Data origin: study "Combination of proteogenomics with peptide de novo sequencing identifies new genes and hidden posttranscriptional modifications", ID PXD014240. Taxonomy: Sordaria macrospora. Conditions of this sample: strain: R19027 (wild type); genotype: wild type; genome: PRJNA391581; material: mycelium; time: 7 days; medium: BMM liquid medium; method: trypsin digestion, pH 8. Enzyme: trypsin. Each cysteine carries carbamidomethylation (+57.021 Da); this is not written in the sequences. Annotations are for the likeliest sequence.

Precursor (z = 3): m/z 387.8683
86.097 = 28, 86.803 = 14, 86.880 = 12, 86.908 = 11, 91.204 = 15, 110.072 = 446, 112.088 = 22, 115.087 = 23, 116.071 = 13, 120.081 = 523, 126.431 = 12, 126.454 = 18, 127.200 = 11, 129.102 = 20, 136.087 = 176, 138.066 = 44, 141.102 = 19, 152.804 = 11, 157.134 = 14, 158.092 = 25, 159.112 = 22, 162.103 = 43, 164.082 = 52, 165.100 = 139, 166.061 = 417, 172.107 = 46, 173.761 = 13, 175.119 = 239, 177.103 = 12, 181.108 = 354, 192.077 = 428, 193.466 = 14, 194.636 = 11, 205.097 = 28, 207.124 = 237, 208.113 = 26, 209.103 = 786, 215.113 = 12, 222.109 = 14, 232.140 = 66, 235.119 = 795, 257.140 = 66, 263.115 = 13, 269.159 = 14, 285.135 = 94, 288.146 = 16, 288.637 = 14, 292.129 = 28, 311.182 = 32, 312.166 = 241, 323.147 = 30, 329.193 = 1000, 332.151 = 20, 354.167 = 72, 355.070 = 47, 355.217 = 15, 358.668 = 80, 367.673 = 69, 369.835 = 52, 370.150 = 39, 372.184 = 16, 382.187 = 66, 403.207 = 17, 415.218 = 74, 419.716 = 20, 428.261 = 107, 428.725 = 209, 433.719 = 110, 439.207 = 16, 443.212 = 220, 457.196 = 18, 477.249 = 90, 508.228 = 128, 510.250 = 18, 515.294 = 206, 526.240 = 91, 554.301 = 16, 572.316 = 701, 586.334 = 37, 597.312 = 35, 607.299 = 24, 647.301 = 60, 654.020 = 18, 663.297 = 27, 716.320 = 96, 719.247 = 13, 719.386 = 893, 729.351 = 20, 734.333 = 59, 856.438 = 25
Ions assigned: 329.193 = y3, 719.386 = y7, 235.119 = int(HP), 209.103 = b2, 572.316 = y6, 120.081 = immonium F, 110.072 = immonium H, 181.108 = a2, 312.166 = y3-NH3, 175.119 = y1, 207.124 = int(HP-CO), 443.212 = b4, 428.725 = y8²⁺, 515.294 = y5, 165.100 = y3²⁺, 428.261 = y4, 716.320 = b7-H2O, 285.135 = int(HF), 526.240 = int(PHFGS), 477.249 = y9²⁺, 358.668 = b7-H2O²⁺, 415.218 = a4, 367.673 = b7²⁺, 257.140 = int(HF-CO), 382.187 = int(PHF), 232.140 = y2, 647.301 = b6, 734.333 = b7, 311.182 = y3-H2O, 205.097 = int(FG), 292.129 = int(FGS), 158.092 = y1-NH3, 856.438 = y8, 112.088 = immonium R-NH3, 419.716 = y8-H2O²⁺, 439.207 = int(PHFG), 554.301 = y6-H2O, 288.146 = b3-H2O, 222.109 = b4²⁺, 177.103 = int(FG-CO), 215.113 = y2-NH3
Peptide: AHPHFGSVPGR
P(correct): 0.99
Runners-up: none close
Elemental formula: C52H76N18O13 | Monoisotopic mass: 1160.5839 Da | Matched intensity: 78% | Backbone bonds with an ion: 9 of 10 | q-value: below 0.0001 | Residues the ladder does not order: A1-H2